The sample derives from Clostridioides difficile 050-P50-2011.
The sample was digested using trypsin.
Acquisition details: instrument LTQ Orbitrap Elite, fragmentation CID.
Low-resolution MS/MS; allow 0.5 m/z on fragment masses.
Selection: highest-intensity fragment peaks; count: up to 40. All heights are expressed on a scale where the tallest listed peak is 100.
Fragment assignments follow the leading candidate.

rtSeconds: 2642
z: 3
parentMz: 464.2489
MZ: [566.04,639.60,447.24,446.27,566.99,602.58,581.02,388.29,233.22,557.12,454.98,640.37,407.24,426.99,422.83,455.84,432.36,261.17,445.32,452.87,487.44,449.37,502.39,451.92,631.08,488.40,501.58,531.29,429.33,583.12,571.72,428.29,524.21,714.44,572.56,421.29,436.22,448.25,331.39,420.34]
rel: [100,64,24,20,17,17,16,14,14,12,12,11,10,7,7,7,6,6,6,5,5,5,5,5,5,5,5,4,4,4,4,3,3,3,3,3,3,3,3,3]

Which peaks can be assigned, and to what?
- 388.29: y3
- 487.44: y4
- 566.04: y9++
- 639.60: y10++
- 261.17: b2
- 331.39: b5++
- 452.87: b7++
- 502.39: b8++
- 233.22: a2

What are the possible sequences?
LFERDENVIQK (99%)

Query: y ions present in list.
y3, y4, y9 and y10.